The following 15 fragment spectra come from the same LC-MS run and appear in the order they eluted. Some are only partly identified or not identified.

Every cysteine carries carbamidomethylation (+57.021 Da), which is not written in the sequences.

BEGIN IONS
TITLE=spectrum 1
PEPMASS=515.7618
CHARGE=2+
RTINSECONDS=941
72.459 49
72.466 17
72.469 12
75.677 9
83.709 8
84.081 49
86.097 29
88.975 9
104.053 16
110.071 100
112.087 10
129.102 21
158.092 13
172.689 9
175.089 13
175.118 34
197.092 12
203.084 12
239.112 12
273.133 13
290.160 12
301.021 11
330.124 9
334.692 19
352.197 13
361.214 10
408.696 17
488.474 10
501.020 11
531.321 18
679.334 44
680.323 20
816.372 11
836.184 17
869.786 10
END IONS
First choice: LTHYGFHR (45%) or anything else (55%)
Ion assignments: 86.097 -> imm. L/I, 110.071 -> imm. H, 112.087 -> imm. R-NH3, 158.092 -> y1-NH3, 175.118 -> y1, 352.197 -> b3, 408.696 -> y6^2, 679.334 -> y5

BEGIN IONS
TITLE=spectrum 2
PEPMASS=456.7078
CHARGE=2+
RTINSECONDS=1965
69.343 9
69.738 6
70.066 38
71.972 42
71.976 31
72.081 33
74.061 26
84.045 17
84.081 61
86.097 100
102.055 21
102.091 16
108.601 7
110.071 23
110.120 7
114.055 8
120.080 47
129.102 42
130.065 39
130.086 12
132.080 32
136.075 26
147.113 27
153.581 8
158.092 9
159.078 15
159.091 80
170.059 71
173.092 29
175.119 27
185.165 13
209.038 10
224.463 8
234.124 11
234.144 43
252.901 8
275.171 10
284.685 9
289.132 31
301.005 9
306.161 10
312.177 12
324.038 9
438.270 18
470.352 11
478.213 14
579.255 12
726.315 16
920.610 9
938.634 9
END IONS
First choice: WFTDESK (85%) or anything else (15%)
Modifications: none | Source protein: Uncharacterized protein (NITMOv2_1370, A0A0K2GB31) | Protein's organism: Nitrospira moscoviensis
Ion assignments: 74.061 -> imm. T, 84.045 -> imm. E-H2O, 84.081 -> imm. K-NH3, 102.055 -> imm. E, 120.080 -> imm. F, 129.102 -> y1-H2O, 130.086 -> y1-NH3, 147.113 -> y1, 159.091 -> imm. W, 234.144 -> y2, 306.161 -> a2, 478.213 -> y4, 579.255 -> y5

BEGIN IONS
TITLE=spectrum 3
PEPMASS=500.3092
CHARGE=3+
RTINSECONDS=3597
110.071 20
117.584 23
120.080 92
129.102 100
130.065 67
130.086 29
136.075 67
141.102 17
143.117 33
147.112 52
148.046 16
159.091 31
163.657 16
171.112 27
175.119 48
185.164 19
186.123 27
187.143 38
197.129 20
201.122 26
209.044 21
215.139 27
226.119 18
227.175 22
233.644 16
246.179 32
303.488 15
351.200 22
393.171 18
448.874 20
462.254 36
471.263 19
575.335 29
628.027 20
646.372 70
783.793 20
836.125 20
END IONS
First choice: GKLLVVGSVALDTVK (90%)
Modifications: none | Source protein: Putative Carbohydrate/purine kinase, PfkB family (NITMOv2_3689, A0A0K2GGL4) | Protein's organism: Nitrospira moscoviensis
Ion assignments: 129.102 -> y1-H2O, 130.086 -> y1-NH3, 141.102 -> b3-H2O^2, 147.112 -> y1, 186.123 -> b2, 246.179 -> y2, 462.254 -> y4, 575.335 -> y5, 646.372 -> y6

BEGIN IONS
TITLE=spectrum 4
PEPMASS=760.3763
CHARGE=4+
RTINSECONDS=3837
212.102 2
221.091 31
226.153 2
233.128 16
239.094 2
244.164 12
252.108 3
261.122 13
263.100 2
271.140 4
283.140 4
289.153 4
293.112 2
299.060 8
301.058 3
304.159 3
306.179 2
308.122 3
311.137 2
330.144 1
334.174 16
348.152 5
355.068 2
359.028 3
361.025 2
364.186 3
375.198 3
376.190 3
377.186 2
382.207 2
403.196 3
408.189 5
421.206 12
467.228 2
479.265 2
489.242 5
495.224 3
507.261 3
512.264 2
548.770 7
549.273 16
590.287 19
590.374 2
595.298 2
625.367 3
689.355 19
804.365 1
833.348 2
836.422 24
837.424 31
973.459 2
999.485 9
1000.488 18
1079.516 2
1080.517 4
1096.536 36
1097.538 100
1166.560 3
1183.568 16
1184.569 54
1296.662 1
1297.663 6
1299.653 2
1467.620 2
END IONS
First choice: unknown
Part of the spectrum fits: GYISPYFVTNAER/2 at m/z 758.87, with 221.091 -> b2, 304.159 -> y2, 334.174 -> b3, 375.198 -> y3, 421.206 -> b4, 489.242 -> y4, 590.287 -> y5, 689.355 -> y6, 836.422 -> y7, 999.485 -> y8, 1096.536 -> y9, 1183.568 -> y10, 1296.662 -> y11

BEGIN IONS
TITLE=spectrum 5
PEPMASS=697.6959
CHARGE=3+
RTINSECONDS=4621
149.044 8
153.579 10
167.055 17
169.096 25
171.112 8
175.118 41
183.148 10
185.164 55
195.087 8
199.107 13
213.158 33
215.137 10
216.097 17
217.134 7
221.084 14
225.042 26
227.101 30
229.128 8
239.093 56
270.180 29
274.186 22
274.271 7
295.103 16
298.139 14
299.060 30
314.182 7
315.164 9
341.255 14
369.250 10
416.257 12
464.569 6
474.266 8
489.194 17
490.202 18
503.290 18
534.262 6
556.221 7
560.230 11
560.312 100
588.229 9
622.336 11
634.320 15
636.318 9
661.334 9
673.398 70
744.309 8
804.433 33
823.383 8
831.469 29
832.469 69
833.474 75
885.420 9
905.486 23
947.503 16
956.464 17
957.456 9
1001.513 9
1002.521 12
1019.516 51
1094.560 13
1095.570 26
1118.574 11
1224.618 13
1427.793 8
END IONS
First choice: unassigned

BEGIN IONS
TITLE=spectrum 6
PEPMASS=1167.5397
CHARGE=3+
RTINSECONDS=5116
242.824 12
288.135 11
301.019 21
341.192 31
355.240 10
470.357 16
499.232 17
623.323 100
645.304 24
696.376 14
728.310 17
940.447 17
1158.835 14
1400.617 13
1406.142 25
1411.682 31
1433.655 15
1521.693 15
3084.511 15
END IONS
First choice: unidentified

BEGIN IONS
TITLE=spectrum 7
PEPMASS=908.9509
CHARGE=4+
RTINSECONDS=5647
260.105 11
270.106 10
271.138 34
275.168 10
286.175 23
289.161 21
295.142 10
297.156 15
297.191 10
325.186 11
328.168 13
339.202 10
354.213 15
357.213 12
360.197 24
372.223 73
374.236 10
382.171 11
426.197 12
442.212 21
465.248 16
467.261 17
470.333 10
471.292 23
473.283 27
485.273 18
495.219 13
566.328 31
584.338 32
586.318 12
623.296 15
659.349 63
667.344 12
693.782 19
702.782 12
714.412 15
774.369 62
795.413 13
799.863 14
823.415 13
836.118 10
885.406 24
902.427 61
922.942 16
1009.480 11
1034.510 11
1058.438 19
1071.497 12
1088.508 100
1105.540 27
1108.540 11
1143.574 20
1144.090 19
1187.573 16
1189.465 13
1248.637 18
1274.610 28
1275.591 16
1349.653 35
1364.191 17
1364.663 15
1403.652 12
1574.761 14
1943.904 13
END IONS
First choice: none found

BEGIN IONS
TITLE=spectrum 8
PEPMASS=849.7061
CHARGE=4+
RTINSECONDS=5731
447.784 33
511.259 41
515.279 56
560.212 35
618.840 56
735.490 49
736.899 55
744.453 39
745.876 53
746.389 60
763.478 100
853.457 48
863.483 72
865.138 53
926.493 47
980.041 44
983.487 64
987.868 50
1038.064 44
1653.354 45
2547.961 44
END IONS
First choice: no reliable match

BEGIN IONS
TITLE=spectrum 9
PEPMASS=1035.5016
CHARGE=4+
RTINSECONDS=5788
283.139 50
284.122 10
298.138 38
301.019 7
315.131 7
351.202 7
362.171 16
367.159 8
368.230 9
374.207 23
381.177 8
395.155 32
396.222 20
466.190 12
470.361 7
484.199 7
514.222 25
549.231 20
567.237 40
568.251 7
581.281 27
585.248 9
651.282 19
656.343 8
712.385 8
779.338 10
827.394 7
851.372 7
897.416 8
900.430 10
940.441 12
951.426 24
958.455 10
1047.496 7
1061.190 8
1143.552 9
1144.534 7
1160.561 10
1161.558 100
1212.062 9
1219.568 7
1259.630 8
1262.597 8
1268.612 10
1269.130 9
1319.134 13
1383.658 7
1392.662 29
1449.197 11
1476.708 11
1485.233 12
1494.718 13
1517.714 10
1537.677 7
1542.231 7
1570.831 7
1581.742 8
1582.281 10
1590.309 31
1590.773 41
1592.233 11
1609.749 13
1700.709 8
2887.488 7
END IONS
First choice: unidentified
Part of the spectrum fits: EGPEATPYLPNAIFTTNPFVRPDDYGIPITAQHHDDK/4 at m/z 1035.00, with 284.122 -> b3, 514.222 -> y4, 585.248 -> b6, 651.282 -> y5, 779.338 -> y6, 951.426 -> y8, 958.455 -> b9, 1161.558 -> y10

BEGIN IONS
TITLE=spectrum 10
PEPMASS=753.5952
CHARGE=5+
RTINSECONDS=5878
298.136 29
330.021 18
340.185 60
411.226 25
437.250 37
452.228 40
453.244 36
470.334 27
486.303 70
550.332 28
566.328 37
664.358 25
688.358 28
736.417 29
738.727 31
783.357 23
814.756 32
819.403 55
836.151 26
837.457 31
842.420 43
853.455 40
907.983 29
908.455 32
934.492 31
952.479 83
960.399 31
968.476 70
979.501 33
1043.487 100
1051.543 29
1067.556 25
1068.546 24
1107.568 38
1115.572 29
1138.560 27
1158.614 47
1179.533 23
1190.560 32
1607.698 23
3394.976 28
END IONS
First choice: unassigned

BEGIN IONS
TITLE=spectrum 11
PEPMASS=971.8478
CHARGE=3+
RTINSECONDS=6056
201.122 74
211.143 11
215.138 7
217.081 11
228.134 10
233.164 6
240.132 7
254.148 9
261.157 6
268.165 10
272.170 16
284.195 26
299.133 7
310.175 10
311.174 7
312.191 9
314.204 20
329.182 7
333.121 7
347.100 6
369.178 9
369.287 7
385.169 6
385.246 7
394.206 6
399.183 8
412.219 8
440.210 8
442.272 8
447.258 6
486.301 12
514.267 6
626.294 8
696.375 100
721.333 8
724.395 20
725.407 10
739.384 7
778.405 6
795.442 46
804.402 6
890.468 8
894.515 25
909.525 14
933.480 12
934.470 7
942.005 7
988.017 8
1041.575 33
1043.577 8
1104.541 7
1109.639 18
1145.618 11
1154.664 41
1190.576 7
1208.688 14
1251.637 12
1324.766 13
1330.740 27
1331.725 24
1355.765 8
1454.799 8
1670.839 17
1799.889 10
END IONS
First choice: TVIATGSIADALEGCEGILFVVPSHVTR with an M+1 precursor (90%)
Modifications: only the fixed ones
Ion assignments: 201.122 -> b2, 233.164 -> int. LF-CO, 261.157 -> int. LF, 284.195 -> int. VIA, 314.204 -> b3, 329.182 -> int. GSIA, 347.100 -> int. EGC, 385.246 -> b4, 486.301 -> b5, 696.375 -> y6, 725.407 -> b8-H2O, 778.405 -> y7-NH3, 795.442 -> y7, 894.515 -> y8, 1041.575 -> y9, 1154.664 -> y10, 1324.766 -> y12, 1670.839 -> y15, 1799.889 -> y16

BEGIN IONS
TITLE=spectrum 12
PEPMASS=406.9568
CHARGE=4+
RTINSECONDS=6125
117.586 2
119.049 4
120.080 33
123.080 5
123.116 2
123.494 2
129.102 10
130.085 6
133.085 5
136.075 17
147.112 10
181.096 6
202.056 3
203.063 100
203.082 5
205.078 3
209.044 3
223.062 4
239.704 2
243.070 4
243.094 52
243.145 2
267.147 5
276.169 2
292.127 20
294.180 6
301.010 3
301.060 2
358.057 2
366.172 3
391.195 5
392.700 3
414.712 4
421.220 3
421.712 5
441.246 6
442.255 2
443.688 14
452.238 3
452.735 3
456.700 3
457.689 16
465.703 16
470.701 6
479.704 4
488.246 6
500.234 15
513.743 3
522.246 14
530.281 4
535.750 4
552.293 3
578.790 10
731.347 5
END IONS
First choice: MALVSGPQGTELHER (35%) or anything else (65%)
Ion assignments: 203.082 -> b2, 392.700 -> y6^2, 421.220 -> y7^2

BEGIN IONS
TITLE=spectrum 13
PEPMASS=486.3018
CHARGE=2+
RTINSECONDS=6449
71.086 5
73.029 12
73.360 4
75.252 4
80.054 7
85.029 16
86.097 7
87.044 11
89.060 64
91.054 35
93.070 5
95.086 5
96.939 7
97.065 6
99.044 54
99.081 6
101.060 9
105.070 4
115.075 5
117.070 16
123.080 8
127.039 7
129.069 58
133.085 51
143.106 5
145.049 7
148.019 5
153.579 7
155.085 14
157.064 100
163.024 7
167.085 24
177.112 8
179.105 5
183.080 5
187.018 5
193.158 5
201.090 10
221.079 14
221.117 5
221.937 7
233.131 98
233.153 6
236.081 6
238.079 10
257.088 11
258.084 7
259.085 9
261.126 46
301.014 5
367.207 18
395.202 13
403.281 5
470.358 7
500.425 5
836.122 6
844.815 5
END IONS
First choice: unassigned

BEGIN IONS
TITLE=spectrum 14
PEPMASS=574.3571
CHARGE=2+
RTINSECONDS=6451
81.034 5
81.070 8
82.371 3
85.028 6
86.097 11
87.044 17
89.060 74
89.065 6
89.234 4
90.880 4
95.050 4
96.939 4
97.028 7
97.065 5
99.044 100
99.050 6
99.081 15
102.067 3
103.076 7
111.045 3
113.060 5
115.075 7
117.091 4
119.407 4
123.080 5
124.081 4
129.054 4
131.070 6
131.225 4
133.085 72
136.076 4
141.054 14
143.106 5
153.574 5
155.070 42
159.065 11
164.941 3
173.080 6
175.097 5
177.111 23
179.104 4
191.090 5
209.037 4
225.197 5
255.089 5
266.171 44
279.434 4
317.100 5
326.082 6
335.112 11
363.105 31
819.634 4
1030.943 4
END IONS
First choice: unknown

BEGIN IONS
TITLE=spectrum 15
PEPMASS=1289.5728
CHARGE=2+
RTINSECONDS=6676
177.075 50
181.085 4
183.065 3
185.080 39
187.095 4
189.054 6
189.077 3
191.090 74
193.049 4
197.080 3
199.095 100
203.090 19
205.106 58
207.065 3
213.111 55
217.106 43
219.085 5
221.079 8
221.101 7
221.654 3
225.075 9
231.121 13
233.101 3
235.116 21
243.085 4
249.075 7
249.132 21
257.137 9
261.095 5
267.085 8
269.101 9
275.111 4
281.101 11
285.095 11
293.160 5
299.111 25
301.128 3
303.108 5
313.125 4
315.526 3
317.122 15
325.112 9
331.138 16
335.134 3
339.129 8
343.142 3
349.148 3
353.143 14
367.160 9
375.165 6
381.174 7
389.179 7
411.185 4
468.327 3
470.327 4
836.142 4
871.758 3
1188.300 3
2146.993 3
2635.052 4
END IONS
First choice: no peptide assigned

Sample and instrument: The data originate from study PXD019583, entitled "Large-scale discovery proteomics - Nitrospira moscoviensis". The sample comes from Nitrospira moscoviensis. Digestion was done with trypsin. The instrument used was Q Exactive.